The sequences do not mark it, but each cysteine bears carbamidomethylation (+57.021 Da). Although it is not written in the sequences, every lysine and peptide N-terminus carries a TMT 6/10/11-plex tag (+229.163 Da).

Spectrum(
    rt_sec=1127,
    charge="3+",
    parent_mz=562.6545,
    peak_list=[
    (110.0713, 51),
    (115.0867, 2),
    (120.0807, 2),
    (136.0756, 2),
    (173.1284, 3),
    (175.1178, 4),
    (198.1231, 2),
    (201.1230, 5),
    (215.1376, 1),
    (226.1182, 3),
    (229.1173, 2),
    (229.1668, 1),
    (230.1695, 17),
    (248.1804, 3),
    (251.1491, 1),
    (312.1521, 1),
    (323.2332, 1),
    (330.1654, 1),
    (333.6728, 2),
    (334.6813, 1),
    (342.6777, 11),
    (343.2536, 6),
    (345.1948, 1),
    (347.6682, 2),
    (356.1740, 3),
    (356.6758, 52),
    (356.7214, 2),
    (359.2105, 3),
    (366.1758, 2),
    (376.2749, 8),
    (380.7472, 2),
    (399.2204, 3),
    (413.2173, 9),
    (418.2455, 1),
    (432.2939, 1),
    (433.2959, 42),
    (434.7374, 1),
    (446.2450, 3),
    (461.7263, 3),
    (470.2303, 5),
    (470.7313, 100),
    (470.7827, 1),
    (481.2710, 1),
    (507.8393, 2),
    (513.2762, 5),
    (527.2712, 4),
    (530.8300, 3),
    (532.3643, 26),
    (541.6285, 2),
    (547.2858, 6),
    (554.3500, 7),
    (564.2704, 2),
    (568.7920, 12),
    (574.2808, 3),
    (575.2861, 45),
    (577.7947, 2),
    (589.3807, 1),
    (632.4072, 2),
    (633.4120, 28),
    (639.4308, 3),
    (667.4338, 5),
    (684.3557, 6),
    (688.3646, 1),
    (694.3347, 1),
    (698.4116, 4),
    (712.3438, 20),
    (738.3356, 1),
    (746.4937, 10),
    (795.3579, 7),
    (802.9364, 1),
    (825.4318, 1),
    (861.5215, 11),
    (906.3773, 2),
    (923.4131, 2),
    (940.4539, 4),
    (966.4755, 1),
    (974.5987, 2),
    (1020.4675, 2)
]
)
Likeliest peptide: ESEHLDITVGK, probability 99%
PTMs: only the fixed ones; Calculated monoisotopic mass: 1684.9401 Da; Precursor error: +0.9 ppm; Bond coverage: 10 of 10; Organism: Gallus gallus; Observed mass: 1684.942 Da
Peaks accounted for: 110.07 [Imm-H], 173.13 [int TV-CO], 201.12 [int TV], 215.14 [int IT], 229.12 [int LD], 230.17 [whole tag], 251.15 [int HL], 312.15 [int DIT-H2O], 330.17 [int DIT], 347.67 [b4-H2O^2], 356.68 [b4^2], 359.21 [b1], 366.18 [int HLD], 376.27 [y1], 413.22 [b5^2], 418.25 [a2], 433.30 [y2], 446.25 [b2], 461.73 [b6-H2O^2], 470.73 [b6^2], 527.27 [b7^2], 532.36 [y3], 547.29 [a3], 568.79 [b8-H2O^2], 575.29 [b3], 577.79 [b8^2], 633.41 [y4], 694.33 [b4-H2O], 712.34 [b4], 746.49 [y5], 825.43 [b5], 861.52 [y6], 940.45 [b6], 974.60 [y7]

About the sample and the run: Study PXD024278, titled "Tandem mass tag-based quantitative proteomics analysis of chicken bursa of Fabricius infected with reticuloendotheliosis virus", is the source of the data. The sample under study is from Gallus gallus. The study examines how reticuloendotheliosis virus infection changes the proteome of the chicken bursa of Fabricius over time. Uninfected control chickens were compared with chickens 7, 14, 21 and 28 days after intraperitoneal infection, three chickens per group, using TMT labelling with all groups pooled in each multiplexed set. Conditions of this sample: strain: specific-pathogen-free chicken; material: bursa of Fabricius; fraction: 5. Protease for the digest: trypsin. Note that the data were acquired on Q Exactive Plus with HCD fragmentation.